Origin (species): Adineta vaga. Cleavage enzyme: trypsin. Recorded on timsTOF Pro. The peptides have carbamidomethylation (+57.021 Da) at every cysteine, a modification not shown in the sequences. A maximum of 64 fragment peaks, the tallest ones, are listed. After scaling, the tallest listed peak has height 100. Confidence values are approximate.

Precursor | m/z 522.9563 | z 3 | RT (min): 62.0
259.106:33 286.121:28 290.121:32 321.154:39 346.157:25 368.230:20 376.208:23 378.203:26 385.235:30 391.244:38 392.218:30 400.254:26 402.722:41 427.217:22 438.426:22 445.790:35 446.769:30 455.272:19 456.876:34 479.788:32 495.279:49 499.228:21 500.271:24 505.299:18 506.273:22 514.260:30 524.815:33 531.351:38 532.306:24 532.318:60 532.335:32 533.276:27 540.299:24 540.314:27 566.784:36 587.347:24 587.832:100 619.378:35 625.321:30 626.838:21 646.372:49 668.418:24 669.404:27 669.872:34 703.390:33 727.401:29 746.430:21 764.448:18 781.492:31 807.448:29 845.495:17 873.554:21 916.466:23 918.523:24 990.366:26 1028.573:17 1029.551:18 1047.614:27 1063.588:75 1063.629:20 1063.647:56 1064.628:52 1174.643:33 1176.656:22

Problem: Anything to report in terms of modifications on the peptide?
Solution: No.

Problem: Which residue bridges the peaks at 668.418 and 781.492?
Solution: The gap comes to 113.074. The residue that fits is leucine or isoleucine (L/I), residue mass 113.084.

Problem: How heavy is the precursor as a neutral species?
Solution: The expression (m/z − 1.00728) × 3 evaluates to 1565.847 Da.

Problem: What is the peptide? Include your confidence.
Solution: LDFQPGQLHLGTLK - high

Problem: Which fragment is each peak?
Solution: 391.24: y7++, 400.25: y4-H2O, 446.77: y8-NH3++, 455.27: y8++, 531.35: y5, 532.32: y10++, 566.78: b10-NH3++, 587.35: y11-H2O++, 587.83: y11-NH3++, 646.37: internal PGQLHL, 668.42: y6, 669.87: y12++, 727.40: y13++, 781.49: y7, 1063.63: y10, 1174.64: y11-NH3

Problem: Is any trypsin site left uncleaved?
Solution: None present.

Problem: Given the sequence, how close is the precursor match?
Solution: From the calculated m/z, 522.9595, an error of -6.1 ppm follows.